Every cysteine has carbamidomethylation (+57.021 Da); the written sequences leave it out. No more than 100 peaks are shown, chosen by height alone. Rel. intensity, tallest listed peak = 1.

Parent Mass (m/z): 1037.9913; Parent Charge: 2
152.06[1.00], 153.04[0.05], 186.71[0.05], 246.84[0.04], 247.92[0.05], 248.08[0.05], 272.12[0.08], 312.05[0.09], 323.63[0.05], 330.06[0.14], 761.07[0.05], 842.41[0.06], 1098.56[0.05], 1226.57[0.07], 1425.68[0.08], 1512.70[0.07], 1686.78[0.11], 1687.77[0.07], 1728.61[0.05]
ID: TTSVSSSAQESSTEIEYLR - 60%; something else - 40%
Peak labels: 1226.57 [y10] | 1425.68 [y12 +AQ] | 1512.70 [y13 +S] | 1686.78 [y15 +SS] | 272.12 [b3-H2O]

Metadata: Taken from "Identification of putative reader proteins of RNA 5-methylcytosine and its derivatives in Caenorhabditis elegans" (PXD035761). The specimen is from Caenorhabditis elegans. Experimental condition: material: whole worm lysate, RNA bait pulldown; time: gravid adult; medium: NGM plates with E. coli HB101. The digestion used trypsin. Mass spectrometer used: Q Exactive. Charge deconvolution was applied to those fragments whose charge was readable.